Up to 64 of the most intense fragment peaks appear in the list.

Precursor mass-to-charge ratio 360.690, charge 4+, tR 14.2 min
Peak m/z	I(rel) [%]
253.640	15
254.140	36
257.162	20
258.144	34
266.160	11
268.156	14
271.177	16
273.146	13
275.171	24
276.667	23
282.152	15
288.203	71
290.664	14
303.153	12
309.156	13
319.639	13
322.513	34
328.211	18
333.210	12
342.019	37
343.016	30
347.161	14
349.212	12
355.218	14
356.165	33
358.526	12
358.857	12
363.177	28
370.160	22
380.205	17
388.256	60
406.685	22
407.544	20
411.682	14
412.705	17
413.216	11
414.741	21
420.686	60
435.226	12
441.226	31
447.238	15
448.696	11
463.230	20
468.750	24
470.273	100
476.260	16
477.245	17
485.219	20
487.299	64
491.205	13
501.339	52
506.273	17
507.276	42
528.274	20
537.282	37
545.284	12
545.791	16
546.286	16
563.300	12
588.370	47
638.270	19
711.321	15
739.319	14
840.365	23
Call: TTFHSHEIQALR - very high
Mods: none
Calculated monoisotopic mass: 1438.7317 Da
Matched intensity: 32%
Source protein: Phosphomannomutase/phosphoglucomutase (algC, Q1CYA1)
Assignments:
271.177 y2-NH3
288.203 y2
347.161 b6-H2O++
356.165 b6++
411.682 b7-H2O++
413.216 y10+++
420.686 b7++
468.750 y8-NH3++
470.273 y4-NH3
487.299 y4
537.282 y9-NH3++
545.791 y9++
711.321 b6
840.365 b7
Apparently also in the isolation window: KHNLSLLQK [z=3] - b2 266.160, y2 275.171, b3 380.205, y3 388.256, y4 501.339, y5 588.370

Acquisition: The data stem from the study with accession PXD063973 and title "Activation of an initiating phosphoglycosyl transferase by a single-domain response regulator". The sample comes from Myxococcus xanthus DK 1622. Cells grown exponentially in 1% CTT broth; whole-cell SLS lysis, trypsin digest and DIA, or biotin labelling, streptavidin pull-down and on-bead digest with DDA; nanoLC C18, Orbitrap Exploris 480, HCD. Conditions of this sample: strain: DK1622 background; material: cells. The proteins underwent trypsin digestion. The mass spectrometer used was Orbitrap Exploris 480, with HCD as the fragmentation method.